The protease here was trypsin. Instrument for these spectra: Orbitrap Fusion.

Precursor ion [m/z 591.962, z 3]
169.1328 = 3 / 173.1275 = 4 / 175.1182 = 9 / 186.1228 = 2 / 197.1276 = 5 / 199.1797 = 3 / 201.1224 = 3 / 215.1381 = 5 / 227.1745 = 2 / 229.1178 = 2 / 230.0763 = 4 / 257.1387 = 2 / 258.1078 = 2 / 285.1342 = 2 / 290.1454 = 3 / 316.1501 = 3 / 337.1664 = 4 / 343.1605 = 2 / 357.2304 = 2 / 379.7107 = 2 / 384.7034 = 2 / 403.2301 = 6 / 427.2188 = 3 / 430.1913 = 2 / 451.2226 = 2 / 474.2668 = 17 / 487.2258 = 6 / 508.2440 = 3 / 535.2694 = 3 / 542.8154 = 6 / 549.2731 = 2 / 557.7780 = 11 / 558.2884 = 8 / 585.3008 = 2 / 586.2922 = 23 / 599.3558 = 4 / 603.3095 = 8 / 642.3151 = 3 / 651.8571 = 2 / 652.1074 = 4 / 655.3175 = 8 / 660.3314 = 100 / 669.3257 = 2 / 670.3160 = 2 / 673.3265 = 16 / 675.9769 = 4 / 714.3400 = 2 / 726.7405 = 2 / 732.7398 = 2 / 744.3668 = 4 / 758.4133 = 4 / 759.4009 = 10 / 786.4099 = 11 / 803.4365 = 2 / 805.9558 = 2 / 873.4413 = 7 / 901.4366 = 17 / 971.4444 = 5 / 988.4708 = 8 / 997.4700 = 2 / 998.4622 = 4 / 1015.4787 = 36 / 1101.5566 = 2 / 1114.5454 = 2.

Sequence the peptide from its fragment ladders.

A neutral mass of 1772.864 Da follows from the precursor at m/z 591.962 with charge 3+.

We read the y series from the C-terminus, starting from water plus a proton (19.018):
y1 175.1182: +156.1004 = R
y2 290.1454: +115.0272 = D
y3 403.2301: +113.0847 = L/I
y4 474.2668: +71.0367 = A
y5 603.3095: +129.0427 = E
y6 660.3314: +57.0219 = G
y7 759.4009: +99.0695 = V
y8 873.4413: +114.0404 = N
y9 988.4708: +115.0295 = D
y10 1101.5566: +113.0858 = L/I
From the last y ion up to MH+: 672.31 = a gap of unknown composition

Stepping through the b ions from the N-terminus, beginning from a proton (1.007):
b 487.2258: +486.2185 = a gap of unknown composition
b 586.2922: +99.0664 = V
b 673.3265: +87.0343 = S
b 786.4099: +113.0834 = L/I
b 901.4366: +115.0267 = D
b 1015.4787: +114.0421 = N
b 1114.5454: +99.0667 = V

That gives [gap 486.2185]VSLDNVGEALDR; these steps do not settle the rest. Mass does not tell L from I, so L stands for either.

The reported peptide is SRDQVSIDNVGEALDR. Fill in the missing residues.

486.2185 = SRDQ (calculated 486.219)
Calculated mass 1772.865 Da; observed 1772.864 Da.

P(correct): 99%
Peak assignments: y1+ +R at 175.1182, y2+ +D at 290.1454, y3+ +L at 403.2301, y4+ +A at 474.2668, y5+ +E at 603.3095, y6+ +G at 660.3314, y7+ +V at 759.4009, y8+ +N at 873.4413, y9+ +D at 988.4708, y10+ +I at 1101.5566, b4+ at 487.2258, b5+ +V at 586.2922, b6+ +S at 673.3265, b6++ at 337.1664, b7+ +I at 786.4099, b8+ +D at 901.4366, b8++ at 451.2226, b9+ +N at 1015.4787, b9++ at 508.2440, b10+ +V at 1114.5454, b10++ at 557.7780, y5-H2O+ at 585.3008, y6-H2O+ at 642.3151, y9-NH3+ at 971.4444, b5-NH3++ at 285.1342, b6-H2O+ at 655.3175, b7-H2O++ at 384.7034, b9-H2O+ at 997.4700, b9-NH3+ at 998.4622, a7+ at 758.4133, internal SI-CO at 173.1275, internal SI at 201.1224, internal ID at 229.1178, internal DN at 230.0763, internal GEA at 258.1078, internal SID at 316.1501, internal DQV at 343.1605, internal DQVS at 430.1913